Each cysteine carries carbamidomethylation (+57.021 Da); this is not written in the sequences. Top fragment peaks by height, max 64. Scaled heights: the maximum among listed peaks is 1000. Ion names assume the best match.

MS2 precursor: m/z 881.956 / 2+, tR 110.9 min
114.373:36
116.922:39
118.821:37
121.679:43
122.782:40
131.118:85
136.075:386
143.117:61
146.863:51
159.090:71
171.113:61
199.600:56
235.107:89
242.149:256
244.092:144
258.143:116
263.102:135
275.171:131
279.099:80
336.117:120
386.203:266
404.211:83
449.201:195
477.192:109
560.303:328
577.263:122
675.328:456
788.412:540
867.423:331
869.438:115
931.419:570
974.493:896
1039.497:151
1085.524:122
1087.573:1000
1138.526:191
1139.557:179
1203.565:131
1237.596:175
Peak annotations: 275.171 = y2 +QK, 404.211 = y3 +E, 560.303 = y5 +GV, 675.328 = y6 +D, 788.412 = y7 +L, 974.493 = y8 +W, 1087.573 = y9 +L, 171.113 = b2 +LG, 449.201 = b4 +YD, 577.263 = b5 +Q, 258.143 = y2-NH3, 386.203 = y3-H2O, 143.117 = a2, 244.092 = int. DQ, 279.099 = int. YD, 336.117 = int. GYD, 136.075 = imm. Y, 159.090 = imm. W
Leading candidate: LGYDQVLWLDGVEQK (0.99)
PTMs: none
Elemental formula: C81H123N19O25
Theoretical neutral mass: 1761.8938 Da
Explained intensity: 63%
Taxon: Staphylococcus aureus
Order not shown by the fragments: L1-G2, Y3-D4, G11-V12, Q14-K15

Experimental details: The biological source of the sample is Staphylococcus aureus. The peptides come from proteins digested with trypsin. Acquisition was done on Orbitrap Fusion Lumos.